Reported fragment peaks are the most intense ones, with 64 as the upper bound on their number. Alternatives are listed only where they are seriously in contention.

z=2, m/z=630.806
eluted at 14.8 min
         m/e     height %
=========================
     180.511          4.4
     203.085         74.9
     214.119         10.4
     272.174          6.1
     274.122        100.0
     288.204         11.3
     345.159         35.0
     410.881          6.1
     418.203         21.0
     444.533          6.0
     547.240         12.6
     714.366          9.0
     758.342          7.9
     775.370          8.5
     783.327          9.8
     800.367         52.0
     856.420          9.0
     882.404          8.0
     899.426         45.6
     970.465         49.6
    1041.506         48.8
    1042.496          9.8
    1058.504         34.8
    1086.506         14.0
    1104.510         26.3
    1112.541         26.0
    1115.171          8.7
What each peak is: 203.085 = b2 | 214.119 = VN internal | 274.122 = b3 | 345.159 = b4 | 418.203 = y3 | 547.240 = y4 | 714.366 = b7 | 800.367 = y6-17 | 899.426 = y7-17 | 970.465 = y8-17 | 1041.506 = y9-17 | 1058.504 = a10 | 1086.506 = b10 | 1112.541 = y10-17
Call: MAAAVNRENER, highly likely
Matched intensity: 81%; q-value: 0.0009; From protein: Meiosis-specific nuclear structural protein 1 (LMXM_29_3170, E9B191); Protein positions: 267-277; Order not shown by the fragments: M1-A2, V5-R7, N9-E10

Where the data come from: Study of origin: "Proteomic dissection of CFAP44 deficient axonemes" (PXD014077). Sample origin: Leishmania mexicana MHOM/GT/2001/U1103. Recorded for this sample: strain: MHOM/GT/2001/U1103 Cas9 T7; material: flagellar skeletons (axonemes) of promastigotes; genotype: parental (Cas9 T7); extract: detergent- and salt-insoluble flagellar skeleton fraction. For digestion, trypsin was used. Peptides were fragmented with HCD and the spectra were recorded on Q Exactive.